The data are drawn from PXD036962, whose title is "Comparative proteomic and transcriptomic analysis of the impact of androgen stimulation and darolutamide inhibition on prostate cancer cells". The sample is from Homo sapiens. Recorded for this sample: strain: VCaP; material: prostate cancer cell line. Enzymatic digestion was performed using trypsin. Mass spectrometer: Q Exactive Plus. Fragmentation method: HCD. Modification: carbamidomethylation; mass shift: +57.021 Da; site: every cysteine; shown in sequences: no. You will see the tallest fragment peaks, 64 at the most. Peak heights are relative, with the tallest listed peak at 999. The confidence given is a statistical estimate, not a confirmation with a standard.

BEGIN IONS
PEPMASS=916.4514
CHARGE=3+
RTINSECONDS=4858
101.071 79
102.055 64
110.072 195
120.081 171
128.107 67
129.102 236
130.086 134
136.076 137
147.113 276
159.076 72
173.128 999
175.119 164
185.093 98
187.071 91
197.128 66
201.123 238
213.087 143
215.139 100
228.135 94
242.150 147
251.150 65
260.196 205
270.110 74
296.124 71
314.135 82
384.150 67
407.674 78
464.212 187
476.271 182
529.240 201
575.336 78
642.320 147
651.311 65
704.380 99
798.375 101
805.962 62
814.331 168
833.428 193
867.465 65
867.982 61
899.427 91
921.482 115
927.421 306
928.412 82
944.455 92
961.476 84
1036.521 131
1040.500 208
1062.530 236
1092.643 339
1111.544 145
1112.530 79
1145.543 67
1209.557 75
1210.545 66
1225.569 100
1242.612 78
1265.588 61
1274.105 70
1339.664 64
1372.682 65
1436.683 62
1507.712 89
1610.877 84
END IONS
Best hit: SIPDTYAEHLIAGGLM(+15.99)TQEEVSEIK [very high, 99%]
Calculated mass: 2746.3371 Da | Error: -1.7 ppm | Cleavages seen: 14 of 24 | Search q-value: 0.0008 | From protein: 2-oxoadipate dehydrogenase complex component E1 (DHTKD1, Q96HY7) | Residues the ladder does not order: S1-I2, D4-H9, G13-L15, S22-E23
Peak identities: 147.113 [y1], 260.196 [y2], 476.271 [y4], 575.336 [y5], 704.380 [y6], 833.428 [y7], 961.476 [y8], 1062.530 [y9], 1209.557 [y10], 1436.683 [y13], 1507.712 [y14], 867.465 [y16++], 1225.569 [y22++], 1274.105 [y23++], 201.123 [b2], 129.102 [y1-H2O], 130.086 [y1-NH3], 944.455 [y8-NH3], 1372.682 [y13-CH4SO], 1265.588 [y23-NH3++], 173.128 [a2], 185.093 [internal PD-CO], 213.087 [internal PD], 228.135 [internal GGL], 242.150 [internal IAG], 251.150 [internal HL], 296.124 [internal PDT-H2O], 314.135 [internal PDT], 101.071 [imm(Q)], 102.055 [imm(E)], 110.072 [imm(H)], 136.076 [imm(Y)]